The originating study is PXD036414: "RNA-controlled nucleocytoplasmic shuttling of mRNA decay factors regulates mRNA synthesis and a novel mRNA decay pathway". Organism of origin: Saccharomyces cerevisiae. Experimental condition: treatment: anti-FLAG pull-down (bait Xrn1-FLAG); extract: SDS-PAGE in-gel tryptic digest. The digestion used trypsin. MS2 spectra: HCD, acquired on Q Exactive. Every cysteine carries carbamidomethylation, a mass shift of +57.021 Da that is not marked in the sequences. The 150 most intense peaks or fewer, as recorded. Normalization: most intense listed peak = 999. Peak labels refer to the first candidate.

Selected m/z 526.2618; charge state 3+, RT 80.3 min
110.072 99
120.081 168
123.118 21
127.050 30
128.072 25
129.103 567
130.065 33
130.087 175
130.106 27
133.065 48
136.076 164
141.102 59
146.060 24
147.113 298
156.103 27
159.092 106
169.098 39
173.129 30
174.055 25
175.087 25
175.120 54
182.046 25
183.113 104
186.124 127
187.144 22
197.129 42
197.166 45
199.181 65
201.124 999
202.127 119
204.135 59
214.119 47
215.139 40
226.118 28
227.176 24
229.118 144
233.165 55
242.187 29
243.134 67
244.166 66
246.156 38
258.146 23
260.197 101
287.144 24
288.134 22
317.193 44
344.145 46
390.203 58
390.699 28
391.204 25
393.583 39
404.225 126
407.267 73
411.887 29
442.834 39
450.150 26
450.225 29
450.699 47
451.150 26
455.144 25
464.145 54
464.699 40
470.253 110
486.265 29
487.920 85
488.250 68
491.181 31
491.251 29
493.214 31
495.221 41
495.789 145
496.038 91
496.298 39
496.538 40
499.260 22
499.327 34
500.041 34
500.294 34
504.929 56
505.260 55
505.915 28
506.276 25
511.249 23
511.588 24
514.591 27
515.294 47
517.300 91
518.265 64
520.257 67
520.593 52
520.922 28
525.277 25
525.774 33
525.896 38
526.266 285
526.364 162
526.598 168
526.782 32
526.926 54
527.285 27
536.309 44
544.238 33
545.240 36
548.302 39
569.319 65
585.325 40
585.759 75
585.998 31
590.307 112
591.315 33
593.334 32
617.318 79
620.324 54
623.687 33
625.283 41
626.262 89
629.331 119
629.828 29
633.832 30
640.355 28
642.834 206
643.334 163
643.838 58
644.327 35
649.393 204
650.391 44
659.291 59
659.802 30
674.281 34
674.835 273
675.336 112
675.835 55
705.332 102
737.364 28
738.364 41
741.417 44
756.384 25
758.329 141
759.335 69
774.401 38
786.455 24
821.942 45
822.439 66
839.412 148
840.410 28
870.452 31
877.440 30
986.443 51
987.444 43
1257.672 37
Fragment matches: none
Rank 1: not identified
Neutral mass: 1575.764 Da